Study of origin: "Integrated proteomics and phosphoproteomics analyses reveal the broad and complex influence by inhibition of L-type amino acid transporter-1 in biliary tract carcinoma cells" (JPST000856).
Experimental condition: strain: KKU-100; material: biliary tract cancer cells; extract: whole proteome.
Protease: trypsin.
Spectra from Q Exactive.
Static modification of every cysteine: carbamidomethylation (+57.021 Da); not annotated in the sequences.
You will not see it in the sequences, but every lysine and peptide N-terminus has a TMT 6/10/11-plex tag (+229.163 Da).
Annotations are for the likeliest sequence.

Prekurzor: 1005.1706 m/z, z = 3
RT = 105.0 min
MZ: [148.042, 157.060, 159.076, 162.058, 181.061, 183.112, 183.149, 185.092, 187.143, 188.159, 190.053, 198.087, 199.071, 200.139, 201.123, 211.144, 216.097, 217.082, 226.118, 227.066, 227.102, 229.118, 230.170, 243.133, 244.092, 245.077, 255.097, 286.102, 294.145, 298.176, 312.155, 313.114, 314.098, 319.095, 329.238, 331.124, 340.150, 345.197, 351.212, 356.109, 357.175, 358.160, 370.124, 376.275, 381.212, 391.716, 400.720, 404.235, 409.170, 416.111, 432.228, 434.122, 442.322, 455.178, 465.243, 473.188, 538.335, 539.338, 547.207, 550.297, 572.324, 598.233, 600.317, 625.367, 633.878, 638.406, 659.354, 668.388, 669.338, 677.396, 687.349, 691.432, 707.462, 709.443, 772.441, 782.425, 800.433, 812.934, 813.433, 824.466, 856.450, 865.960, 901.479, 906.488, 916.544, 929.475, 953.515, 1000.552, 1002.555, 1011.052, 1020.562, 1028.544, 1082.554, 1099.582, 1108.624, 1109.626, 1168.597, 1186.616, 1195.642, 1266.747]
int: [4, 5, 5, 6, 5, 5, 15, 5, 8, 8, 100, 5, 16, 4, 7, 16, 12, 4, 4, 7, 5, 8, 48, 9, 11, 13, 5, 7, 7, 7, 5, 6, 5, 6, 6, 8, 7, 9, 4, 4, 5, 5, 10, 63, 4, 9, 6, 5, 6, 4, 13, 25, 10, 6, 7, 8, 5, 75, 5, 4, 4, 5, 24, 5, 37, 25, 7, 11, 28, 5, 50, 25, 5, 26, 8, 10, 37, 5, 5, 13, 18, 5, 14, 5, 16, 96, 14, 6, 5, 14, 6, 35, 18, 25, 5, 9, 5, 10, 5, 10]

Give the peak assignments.
internal AS at 159.08, internal SL-H2O at 183.11, internal SP at 185.09, internal SQ-H2O at 198.09, internal SE-H2O at 199.07, internal SL at 201.12, internal SQ at 216.10, internal SE at 217.08, internal ED-H2O at 227.07, internal EV at 229.12, tag ion at 230.17, internal LE at 243.13, internal EN at 244.09, internal ED at 245.08, internal SEN-H2O at 313.11, internal SEN at 331.12, b1 at 345.20, internal ENL at 357.18, y1 at 376.28, a2 at 404.24, b2 at 432.23, y2 at 539.34, a4 at 572.32, b4 at 600.32, y3 at 638.41, a5 at 659.35, b5-H2O at 669.34, b5 at 687.35, y4-H2O at 691.43, y4 at 709.44, a6 at 772.44, b6-H2O at 782.43, b6 at 800.43, y5 at 824.47, a7 at 901.48, b7 at 929.48, y6 at 953.52, a8 at 1000.55, b8 at 1028.54, y7 at 1082.55, b9 at 1099.58, b10-H2O at 1168.60, b10 at 1186.62, y8 at 1195.64

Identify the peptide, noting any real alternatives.
DSPASLEVASSQSSENLEEDAVYK [0.99]